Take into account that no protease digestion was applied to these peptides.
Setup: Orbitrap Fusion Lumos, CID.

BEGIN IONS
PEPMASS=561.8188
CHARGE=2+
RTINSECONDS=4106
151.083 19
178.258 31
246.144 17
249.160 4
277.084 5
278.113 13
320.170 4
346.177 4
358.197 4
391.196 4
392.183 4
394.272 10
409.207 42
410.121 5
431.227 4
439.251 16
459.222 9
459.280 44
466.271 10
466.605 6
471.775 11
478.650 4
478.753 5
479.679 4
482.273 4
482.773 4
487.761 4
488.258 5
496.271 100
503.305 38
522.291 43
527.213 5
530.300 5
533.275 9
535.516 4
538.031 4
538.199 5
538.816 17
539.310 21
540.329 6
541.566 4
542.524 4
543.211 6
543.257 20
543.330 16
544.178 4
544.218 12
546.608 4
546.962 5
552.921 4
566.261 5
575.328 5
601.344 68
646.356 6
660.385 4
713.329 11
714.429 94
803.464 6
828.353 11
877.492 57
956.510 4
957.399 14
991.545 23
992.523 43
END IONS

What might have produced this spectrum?
RYPAIIYNI 0.99

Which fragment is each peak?
246.144	y2
278.113	int YN
320.170	b2
391.196	y3-H2O
392.183	y3-NH3
409.207	y3
439.251	b7^2+
487.761	b8-NH3^2+
488.258	b4
496.271	b8^2+
522.291	y4
601.344	b5
714.429	b6
803.464	y7
877.492	b7

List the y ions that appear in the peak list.
y2, y3, y4 and y7.